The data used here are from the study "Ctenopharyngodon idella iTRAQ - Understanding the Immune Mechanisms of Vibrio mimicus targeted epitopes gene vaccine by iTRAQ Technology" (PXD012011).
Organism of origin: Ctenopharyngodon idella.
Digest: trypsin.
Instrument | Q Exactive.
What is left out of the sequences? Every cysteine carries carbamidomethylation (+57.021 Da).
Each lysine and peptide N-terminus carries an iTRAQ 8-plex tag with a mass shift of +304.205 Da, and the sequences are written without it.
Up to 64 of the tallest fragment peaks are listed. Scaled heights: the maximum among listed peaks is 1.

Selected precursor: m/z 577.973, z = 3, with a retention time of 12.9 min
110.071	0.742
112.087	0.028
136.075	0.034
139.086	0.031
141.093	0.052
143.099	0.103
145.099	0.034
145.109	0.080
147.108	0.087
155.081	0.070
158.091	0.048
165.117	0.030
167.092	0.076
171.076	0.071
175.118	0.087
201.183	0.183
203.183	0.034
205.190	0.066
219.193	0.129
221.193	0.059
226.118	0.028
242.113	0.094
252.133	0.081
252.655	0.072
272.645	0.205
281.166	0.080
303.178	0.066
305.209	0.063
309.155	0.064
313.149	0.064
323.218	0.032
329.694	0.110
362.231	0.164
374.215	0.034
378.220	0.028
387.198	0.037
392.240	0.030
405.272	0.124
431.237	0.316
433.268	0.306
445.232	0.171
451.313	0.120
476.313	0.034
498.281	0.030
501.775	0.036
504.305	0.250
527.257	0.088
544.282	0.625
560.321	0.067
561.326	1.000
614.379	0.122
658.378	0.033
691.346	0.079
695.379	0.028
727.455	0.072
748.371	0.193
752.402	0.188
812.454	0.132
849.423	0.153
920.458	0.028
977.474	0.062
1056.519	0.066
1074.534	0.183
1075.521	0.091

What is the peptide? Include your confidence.
GAAGPPGATGFP(ox)GAAGR (confidence 90%)

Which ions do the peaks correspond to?
175.118 [y1], 303.178 [y3], 374.215 [y4], 431.237 [y5], 544.282 [y6], 272.645 [y6++], 691.346 [y7], 748.371 [y8], 849.423 [y9], 920.458 [y10], 977.474 [y11], 1074.534 [y12], 362.231 [b1], 433.268 [b2], 504.305 [b3], 561.326 [b4], 658.378 [b5], 812.454 [b7], 158.091 [y1-NH3], 527.257 [y6-NH3], 1056.519 [y12-H2O], 405.272 [a2], 476.313 [a3], 155.081 [GP internal], 171.076 [P(ox)G internal], 226.118 [AGP internal], 242.113 [P(ox)GA internal], 252.133 [GPP internal], 309.155 [GPPG internal], 313.149 [P(ox)GAA internal], 112.087 [R-NH3 immonium], 305.209 [intact tag]

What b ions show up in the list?
b1, b2, b3, b4, b5 and b7.

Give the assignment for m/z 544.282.
The ion at m/z 544.282 is y6, corresponding to the last 6 residues (PGAAGR), charge 1+.

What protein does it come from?
Collagen type I alpha 1 (COLlA1, E2GK07), residues 851 to 867.